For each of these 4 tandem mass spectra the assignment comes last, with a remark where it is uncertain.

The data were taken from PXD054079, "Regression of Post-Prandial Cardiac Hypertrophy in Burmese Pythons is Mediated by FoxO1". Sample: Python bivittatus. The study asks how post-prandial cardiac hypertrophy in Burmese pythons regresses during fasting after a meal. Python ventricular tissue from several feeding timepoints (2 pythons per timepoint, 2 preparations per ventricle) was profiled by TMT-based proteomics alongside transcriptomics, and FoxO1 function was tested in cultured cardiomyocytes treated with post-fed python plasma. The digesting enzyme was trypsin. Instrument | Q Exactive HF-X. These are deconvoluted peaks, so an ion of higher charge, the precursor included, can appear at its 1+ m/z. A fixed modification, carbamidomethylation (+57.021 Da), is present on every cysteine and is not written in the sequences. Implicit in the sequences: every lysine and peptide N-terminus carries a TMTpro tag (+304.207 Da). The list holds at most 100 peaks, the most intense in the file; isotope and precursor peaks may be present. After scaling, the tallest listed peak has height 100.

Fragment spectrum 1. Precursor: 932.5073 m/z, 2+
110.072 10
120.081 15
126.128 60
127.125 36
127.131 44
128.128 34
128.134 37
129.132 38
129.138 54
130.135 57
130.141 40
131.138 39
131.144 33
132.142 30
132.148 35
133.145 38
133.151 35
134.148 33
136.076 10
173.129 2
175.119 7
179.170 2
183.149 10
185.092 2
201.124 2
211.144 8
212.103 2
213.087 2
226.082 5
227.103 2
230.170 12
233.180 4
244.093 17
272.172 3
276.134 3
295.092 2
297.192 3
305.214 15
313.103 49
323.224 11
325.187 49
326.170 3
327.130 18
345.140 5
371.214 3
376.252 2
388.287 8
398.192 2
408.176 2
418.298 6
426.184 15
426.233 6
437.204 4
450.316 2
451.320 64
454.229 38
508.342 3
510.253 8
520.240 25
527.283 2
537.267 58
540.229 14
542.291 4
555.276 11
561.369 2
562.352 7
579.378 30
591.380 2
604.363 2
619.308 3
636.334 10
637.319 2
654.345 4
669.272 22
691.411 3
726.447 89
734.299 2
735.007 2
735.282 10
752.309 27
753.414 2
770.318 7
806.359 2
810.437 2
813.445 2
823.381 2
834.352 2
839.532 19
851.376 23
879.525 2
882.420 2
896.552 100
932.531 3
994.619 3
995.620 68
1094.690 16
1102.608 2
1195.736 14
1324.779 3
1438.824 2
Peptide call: not identified

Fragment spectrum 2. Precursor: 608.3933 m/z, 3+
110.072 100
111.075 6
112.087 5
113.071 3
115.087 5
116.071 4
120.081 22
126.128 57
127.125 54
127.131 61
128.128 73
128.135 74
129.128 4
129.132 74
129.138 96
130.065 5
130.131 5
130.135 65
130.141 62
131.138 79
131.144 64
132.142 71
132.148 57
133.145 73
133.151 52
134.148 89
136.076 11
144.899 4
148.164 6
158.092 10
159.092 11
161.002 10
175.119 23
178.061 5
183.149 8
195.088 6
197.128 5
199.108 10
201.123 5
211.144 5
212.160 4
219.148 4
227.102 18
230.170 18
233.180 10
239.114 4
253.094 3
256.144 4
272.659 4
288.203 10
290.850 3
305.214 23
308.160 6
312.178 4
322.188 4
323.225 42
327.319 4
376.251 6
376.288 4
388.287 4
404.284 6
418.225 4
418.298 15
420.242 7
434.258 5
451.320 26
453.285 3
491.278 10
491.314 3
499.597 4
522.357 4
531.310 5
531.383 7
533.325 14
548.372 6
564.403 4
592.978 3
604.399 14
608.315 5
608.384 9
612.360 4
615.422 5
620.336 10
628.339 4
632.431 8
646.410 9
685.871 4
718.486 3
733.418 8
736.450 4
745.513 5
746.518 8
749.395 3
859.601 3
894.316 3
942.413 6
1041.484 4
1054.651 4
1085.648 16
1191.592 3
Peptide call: not identified

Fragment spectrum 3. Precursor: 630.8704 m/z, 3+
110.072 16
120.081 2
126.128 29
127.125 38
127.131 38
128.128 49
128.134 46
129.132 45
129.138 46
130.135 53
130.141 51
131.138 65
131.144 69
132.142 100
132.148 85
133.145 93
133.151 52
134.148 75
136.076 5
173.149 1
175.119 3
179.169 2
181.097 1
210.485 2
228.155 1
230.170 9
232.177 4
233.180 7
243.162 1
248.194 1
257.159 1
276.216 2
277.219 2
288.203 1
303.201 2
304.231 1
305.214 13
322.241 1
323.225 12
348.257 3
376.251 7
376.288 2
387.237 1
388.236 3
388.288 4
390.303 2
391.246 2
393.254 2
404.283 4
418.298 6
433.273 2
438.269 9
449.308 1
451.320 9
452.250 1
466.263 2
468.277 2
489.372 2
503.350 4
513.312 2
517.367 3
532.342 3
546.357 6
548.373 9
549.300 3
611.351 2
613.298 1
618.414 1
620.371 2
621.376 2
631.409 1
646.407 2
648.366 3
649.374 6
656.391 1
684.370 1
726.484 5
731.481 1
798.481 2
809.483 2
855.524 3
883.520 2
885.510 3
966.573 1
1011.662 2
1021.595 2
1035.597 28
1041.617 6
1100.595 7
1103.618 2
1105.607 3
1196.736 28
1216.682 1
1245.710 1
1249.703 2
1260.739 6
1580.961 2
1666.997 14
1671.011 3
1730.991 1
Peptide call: no reliable match

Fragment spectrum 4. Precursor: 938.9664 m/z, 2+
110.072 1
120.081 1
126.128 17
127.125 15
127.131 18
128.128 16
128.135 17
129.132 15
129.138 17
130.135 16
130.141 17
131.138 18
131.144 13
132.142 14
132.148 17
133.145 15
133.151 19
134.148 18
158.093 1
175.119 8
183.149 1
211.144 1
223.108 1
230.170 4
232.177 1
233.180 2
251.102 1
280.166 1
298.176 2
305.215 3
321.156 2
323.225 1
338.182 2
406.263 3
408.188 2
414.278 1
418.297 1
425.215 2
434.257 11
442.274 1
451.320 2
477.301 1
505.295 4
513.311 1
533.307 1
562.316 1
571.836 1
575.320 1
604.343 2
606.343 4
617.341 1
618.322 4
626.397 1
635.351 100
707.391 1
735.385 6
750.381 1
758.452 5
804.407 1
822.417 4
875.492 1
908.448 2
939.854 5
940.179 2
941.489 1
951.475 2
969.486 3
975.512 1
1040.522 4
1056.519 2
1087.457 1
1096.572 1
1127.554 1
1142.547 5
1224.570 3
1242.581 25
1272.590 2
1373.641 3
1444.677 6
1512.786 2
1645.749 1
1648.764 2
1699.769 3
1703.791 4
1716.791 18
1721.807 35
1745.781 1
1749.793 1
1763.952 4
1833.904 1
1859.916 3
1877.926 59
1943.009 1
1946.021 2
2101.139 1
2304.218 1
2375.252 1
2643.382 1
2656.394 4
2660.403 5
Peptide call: no confident match